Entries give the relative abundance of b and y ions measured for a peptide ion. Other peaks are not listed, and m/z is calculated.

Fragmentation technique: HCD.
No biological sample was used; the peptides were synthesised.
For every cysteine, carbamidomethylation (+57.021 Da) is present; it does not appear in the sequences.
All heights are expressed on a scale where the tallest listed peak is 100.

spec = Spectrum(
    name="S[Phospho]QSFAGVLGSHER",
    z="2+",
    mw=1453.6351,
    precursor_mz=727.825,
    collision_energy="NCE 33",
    mz=np.array([175.119, 296.064, 304.162, 383.096, 427.728, 441.220, 463.246, 528.253, 536.780, 580.296, 585.274, 698.358, 797.426, 854.448, 925.485, 1072.553, 1159.585]),
    RelativeIntensity=np.array([13, 12, 5, 9, 3, 8, 4, 8, 3, 8, 55, 69, 17, 100, 92, 55, 26]),
    annotation=["y1", "b2", "y2", "b3", "y8 2+", "y3", "y9 2+", "y4", "y10 2+", "y11 2+", "y5", "y6", "y7", "y8", "y9", "y10", "y11"]
)

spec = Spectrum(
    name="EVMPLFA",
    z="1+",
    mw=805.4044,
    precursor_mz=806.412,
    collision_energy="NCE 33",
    mz=np.array([229.118, 237.123, 350.207, 360.159, 447.260, 457.212, 570.296, 578.301, 717.364]),
    RelativeIntensity=np.array([48, 70, 11, 9, 100, 9, 6, 19, 3]),
    annotation=["b2", "y2", "y3", "b3", "y4", "b4", "b5", "y5", "b6"]
)

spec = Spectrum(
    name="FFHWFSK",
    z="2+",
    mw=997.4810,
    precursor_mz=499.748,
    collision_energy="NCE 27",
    mz=np.array([147.113, 234.145, 295.144, 352.679, 381.213, 426.214, 432.203, 567.293, 618.282, 704.352, 765.351, 851.420]),
    RelativeIntensity=np.array([17, 23, 16, 97, 20, 44, 40, 55, 14, 100, 8, 23]),
    annotation=["y1", "y2", "b2", "y5 2+", "y3", "y6 2+", "b3", "y4", "b4", "y5", "b5", "y6"]
)

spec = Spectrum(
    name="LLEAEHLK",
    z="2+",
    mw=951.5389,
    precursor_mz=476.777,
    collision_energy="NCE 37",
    mz=np.array([147.113, 227.175, 260.197, 356.218, 397.256, 420.235, 526.298, 597.336, 693.357, 726.378, 839.462]),
    RelativeIntensity=np.array([13, 37, 20, 3, 59, 3, 16, 48, 17, 100, 38]),
    annotation=["y1", "b2", "y2", "b3", "y3", "y7 2+", "y4", "y5", "b6", "y6", "y7"]
)

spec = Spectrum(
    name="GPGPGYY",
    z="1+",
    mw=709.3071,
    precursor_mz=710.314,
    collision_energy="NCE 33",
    mz=np.array([155.081, 182.081, 212.103, 309.156, 345.145, 366.177, 402.166, 499.219, 529.241, 556.240, 653.293]),
    RelativeIntensity=np.array([72, 12, 44, 28, 44, 64, 8, 100, 54, 19, 37]),
    annotation=["b2", "y1", "b3", "b4", "y2", "b5", "y3", "y4", "b6", "y5", "y6"]
)

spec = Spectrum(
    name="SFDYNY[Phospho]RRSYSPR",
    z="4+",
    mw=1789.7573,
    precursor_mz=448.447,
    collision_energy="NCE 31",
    mz=np.array([175.119, 235.108, 272.172, 426.863, 481.217, 519.560, 568.582, 582.769, 639.791, 721.322, 778.836]),
    RelativeIntensity=np.array([4, 5, 4, 3, 44, 100, 27, 3, 9, 5, 4]),
    annotation=["y1", "b2", "y2", "y9 3+", "y10 3+", "y11 3+", "y12 3+", "y8 2+", "y9 2+", "y10 2+", "y11 2+"]
)

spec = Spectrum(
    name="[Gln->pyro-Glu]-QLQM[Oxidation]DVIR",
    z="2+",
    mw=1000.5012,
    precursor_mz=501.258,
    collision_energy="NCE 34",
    mz=np.array([175.119, 225.123, 288.203, 353.182, 387.271, 500.217, 502.298, 615.244, 649.334, 777.392]),
    RelativeIntensity=np.array([94, 37, 99, 71, 47, 9, 100, 15, 65, 8]),
    annotation=["y1", "b2", "y2", "b3", "y3", "b4", "y4", "b5", "y5", "y6"]
)

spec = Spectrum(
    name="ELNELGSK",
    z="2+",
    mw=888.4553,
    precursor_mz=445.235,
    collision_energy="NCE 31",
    mz=np.array([147.113, 234.145, 243.134, 291.166, 324.172, 357.177, 380.714, 404.250, 533.293, 647.336, 760.420]),
    RelativeIntensity=np.array([20, 24, 7, 100, 2, 9, 1, 65, 26, 70, 5]),
    annotation=["y1", "y2", "b2", "y3", "y6 2+", "b3", "y7 2+", "y4", "y5", "y6", "y7"]
)

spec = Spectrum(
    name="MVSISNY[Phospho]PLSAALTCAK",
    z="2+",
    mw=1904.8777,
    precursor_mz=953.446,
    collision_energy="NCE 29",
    mz=np.array([147.113, 231.116, 318.148, 378.181, 479.228, 592.312, 637.796, 663.349, 734.387, 738.334, 821.419, 838.392, 875.337, 934.503, 1031.555, 1274.585, 1388.628, 1475.660, 1675.776]),
    RelativeIntensity=np.array([2, 14, 19, 9, 17, 13, 3, 15, 10, 12, 19, 2, 7, 2, 100, 17, 19, 44, 4]),
    annotation=["y1", "b2", "b3", "y3", "y4", "y5", "y11 2+", "y6", "y7", "y13 2+", "y8", "y15 2+", "b7", "y9", "y10", "y11", "y12", "y13", "y15"]
)

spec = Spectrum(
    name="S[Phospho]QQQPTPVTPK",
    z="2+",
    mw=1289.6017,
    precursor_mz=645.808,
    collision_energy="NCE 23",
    mz=np.array([244.166, 296.064, 345.213, 424.123, 498.280, 541.334, 552.181, 642.382, 739.435, 750.282, 867.493, 946.403, 995.552, 1047.451]),
    RelativeIntensity=np.array([25, 7, 22, 14, 13, 25, 31, 2, 100, 5, 38, 5, 7, 5]),
    annotation=["y2", "b2", "y3", "b3", "y9 2+", "y5", "b4", "y6", "y7", "b6", "y8", "b8", "y9", "b9"]
)

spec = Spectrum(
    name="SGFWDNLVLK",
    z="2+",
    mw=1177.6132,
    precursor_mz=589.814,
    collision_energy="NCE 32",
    mz=np.array([145.061, 147.113, 260.197, 292.129, 359.265, 444.253, 472.349, 478.208, 517.787, 586.392, 593.235, 701.419, 820.362, 887.499, 1034.567, 1091.588]),
    RelativeIntensity=np.array([9, 18, 25, 14, 14, 6, 5, 5, 8, 20, 2, 77, 2, 100, 7, 3]),
    annotation=["b2", "y1", "y2", "b3", "y3", "y7 2+", "y4", "b4", "y8 2+", "y5", "b5", "y6", "b7", "y7", "y8", "y9"]
)

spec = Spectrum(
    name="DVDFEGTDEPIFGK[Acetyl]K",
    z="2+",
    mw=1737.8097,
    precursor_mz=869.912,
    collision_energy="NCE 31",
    mz=np.array([147.113, 215.103, 317.218, 330.130, 374.240, 477.198, 521.308, 567.295, 606.241, 634.392, 663.262, 731.445, 764.310, 860.488, 975.515, 1076.562, 1133.584, 1262.626, 1409.695, 1524.722]),
    RelativeIntensity=np.array([11, 46, 21, 100, 49, 11, 67, 1, 8, 5, 3, 91, 3, 26, 28, 22, 98, 35, 8, 8]),
    annotation=["y1", "b2", "y2", "b3", "y3", "b4", "y4", "y10 2+", "b5", "y5", "b6", "y6", "b7", "y7", "y8", "y9", "y10", "y11", "y12", "y13"]
)